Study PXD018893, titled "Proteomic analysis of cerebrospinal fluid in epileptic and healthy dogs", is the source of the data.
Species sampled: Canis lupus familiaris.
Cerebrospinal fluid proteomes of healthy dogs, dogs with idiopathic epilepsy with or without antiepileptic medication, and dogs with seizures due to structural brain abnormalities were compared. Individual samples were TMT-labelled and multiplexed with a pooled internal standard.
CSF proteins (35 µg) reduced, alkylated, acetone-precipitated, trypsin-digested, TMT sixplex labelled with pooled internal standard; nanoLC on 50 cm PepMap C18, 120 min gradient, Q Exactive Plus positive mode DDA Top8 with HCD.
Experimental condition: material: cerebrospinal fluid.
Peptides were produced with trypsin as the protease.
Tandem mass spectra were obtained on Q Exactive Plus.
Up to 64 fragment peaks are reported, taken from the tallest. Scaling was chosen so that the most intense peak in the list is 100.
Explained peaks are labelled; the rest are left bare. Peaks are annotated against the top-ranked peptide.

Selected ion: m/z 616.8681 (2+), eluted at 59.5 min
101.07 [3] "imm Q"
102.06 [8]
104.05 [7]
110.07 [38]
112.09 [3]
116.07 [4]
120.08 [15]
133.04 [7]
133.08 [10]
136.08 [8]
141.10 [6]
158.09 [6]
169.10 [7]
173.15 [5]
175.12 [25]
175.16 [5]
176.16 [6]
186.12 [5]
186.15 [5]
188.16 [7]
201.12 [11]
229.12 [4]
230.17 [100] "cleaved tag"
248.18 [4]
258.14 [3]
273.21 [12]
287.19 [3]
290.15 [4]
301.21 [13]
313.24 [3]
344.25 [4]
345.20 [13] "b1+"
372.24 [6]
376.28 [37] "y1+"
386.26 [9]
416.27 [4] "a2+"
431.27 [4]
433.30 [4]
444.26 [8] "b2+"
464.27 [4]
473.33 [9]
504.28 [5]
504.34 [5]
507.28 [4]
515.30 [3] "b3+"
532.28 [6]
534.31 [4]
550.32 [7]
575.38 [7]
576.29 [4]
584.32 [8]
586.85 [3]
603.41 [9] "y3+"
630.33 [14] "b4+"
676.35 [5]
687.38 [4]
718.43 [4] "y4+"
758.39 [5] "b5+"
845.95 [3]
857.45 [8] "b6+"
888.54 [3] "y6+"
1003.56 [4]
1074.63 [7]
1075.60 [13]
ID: (+229.16)-DVADQVK(+229.16)
Match confidence: 95%
PTMs: a TMT 6/10/11-plex tag on the N-terminus and a TMT 6/10/11-plex tag on K7 | Elemental formula: C48[13C]8H95N11[15N]2O17 | Mass error: +3.1 ppm | Share of listed intensity explained: 37% | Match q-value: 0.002 | Protein match: Parkinson disease protein 7 homolog (PARK7, A0A8C0MWN2) | Location: 284-290